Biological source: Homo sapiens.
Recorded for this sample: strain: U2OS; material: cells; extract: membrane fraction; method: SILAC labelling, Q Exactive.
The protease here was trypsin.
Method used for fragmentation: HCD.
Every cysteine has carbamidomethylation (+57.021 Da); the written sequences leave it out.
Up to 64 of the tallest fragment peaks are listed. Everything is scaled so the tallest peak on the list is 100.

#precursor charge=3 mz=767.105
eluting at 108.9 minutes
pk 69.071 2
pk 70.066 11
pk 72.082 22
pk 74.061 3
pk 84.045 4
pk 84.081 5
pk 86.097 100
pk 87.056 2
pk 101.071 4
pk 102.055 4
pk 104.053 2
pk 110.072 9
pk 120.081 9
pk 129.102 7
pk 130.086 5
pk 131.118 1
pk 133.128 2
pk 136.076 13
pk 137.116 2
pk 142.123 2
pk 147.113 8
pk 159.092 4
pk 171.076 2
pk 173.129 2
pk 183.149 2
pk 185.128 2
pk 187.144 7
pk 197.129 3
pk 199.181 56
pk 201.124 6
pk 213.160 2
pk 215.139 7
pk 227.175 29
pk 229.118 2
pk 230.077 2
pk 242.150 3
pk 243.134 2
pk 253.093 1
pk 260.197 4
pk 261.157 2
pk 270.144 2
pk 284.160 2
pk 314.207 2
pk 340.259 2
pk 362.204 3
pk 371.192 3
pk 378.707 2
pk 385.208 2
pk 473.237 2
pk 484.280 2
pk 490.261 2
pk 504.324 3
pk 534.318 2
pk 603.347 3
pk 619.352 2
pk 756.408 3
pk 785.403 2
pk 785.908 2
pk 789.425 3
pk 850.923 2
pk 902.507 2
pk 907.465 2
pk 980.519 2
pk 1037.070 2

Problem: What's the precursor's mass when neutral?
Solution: That works out to 2298.293 Da: (m/z − 1.00728) × 3.

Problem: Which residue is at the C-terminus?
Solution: K (lysine).

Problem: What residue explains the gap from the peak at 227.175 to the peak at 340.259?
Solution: A difference of 113.084 is observed; it matches leucine or isoleucine (L/I), residue mass 113.084.

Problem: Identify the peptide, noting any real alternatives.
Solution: LIISELRNQYVTLHDMILK
Confidence: probable
Next best: -

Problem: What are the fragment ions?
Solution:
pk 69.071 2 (unassigned)
pk 70.066 11 (unassigned)
pk 72.082 22 (Imm-V)
pk 74.061 3 (y1++)
pk 84.045 4 (Imm-E-H2O)
pk 84.081 5 (Imm-K-NH3)
pk 86.097 100 (Imm-L/I)
pk 87.056 2 (Imm-N)
pk 101.071 4 (Imm-Q)
pk 102.055 4 (Imm-E)
pk 104.053 2 (Imm-M)
pk 110.072 9 (Imm-H)
pk 120.081 9 (unassigned)
pk 129.102 7 (y1-H2O+)
pk 130.086 5 (y1-NH3+)
pk 131.118 1 (unassigned)
pk 133.128 2 (unassigned)
pk 136.076 13 (Imm-Y)
pk 137.116 2 (unassigned)
pk 142.123 2 (unassigned)
pk 147.113 8 (y1+)
pk 159.092 4 (unassigned)
pk 171.076 2 (unassigned)
pk 173.129 2 (internal IS-CO)
pk 183.149 2 (unassigned)
pk 185.128 2 (unassigned)
pk 187.144 7 (y3++)
pk 197.129 3 (internal TL-H2O)
pk 199.181 56 (a2+)
pk 201.124 6 (internal IS)
pk 213.160 2 (unassigned)
pk 215.139 7 (internal TL)
pk 227.175 29 (b2+)
pk 229.118 2 (unassigned)
pk 230.077 2 (unassigned)
pk 242.150 3 (unassigned)
pk 243.134 2 (internal EL)
pk 253.093 1 (internal HD)
pk 260.197 4 (y2+)
pk 261.157 2 (unassigned)
pk 270.144 2 (unassigned)
pk 284.160 2 (unassigned)
pk 314.207 2 (internal IIS)
pk 340.259 2 (b3+)
pk 362.204 3 (unassigned)
pk 371.192 3 (unassigned)
pk 378.707 2 (y6++)
pk 385.208 2 (unassigned)
pk 473.237 2 (unassigned)
pk 484.280 2 (unassigned)
pk 490.261 2 (unassigned)
pk 504.324 3 (y4+)
pk 534.318 2 (b9++)
pk 603.347 3 (unassigned)
pk 619.352 2 (y5+)
pk 756.408 3 (y6+)
pk 785.403 2 (unassigned)
pk 785.908 2 (unassigned)
pk 789.425 3 (unassigned)
pk 850.923 2 (unassigned)
pk 902.507 2 (unassigned)
pk 907.465 2 (unassigned)
pk 980.519 2 (y16++)
pk 1037.070 2 (y17++)